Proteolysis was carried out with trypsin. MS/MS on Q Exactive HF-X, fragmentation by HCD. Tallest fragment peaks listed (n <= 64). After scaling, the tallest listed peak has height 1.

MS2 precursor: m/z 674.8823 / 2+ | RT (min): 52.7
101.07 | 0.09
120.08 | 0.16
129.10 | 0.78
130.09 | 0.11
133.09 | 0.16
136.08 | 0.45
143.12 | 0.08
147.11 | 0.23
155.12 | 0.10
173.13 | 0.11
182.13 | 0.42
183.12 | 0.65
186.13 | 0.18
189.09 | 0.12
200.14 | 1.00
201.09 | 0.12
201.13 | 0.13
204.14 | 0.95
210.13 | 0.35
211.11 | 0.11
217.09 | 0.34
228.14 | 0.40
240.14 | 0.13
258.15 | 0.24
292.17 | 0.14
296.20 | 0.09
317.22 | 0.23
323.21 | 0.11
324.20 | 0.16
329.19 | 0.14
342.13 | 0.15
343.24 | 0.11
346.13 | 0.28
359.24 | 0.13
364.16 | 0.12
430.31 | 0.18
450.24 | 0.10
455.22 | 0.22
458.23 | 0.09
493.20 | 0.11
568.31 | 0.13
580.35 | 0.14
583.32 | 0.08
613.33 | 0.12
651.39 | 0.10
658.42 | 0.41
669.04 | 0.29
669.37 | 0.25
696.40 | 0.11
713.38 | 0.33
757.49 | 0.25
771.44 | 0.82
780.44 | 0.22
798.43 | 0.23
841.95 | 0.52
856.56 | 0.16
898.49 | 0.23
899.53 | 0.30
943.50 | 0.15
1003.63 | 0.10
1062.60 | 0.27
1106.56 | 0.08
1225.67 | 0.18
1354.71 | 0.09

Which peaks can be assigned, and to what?
147.11 y1; 658.42 y6; 757.49 y7; 856.56 y8; 1003.63 y9; 217.09 b2; 346.13 b3; 493.20 b4; 129.10 y1-H2O; 130.09 y1-NH3; 343.24 y3-H2O; 189.09 a2; 120.08 imm F

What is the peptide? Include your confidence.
{"TDEFVVPTVITK": 0.99}
Further peaks fit a co-eluting peptide: QVISGIAEYYKPEDLIGK (3+), giving 204.14 y2; 228.14 b2; 317.22 y3; 430.31 y4; 771.44 y7; 899.53 y8; 1062.60 y9; 1225.67 y10; 1354.71 y11